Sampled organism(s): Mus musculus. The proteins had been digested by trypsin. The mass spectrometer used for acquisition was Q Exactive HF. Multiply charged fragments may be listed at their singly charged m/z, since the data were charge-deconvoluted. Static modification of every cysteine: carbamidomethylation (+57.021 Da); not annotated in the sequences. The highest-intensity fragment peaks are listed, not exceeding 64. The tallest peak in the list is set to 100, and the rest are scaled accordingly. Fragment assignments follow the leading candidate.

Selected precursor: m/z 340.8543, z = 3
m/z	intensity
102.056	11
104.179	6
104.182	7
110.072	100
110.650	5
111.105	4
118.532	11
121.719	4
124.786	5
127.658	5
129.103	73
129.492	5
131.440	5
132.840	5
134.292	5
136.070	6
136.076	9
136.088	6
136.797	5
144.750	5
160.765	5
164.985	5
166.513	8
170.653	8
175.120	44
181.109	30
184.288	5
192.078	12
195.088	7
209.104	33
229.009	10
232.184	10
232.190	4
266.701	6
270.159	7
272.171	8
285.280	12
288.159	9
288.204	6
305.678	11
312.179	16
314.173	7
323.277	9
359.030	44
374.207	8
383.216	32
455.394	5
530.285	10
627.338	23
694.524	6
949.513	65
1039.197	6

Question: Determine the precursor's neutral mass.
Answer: 1019.541 Da, i.e. (m/z − 1.00728) × 3.

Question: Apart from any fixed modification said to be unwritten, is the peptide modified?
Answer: No, there is none to report.

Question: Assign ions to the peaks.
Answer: 175.120 = y1 | 312.179 = y2 | 383.216 = y3 | 530.285 = y4 | 627.338 = y5 | 314.173 = y5(2+) | 949.513 = y8 | 209.104 = b2 | 181.109 = a2 | 195.088 = int(HG) | 110.072 = immonium H

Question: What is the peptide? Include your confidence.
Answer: AHGKPFAHR (prob. 0.99)

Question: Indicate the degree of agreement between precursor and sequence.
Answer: The error is -0.3 ppm relative to the theoretical m/z of 340.8544.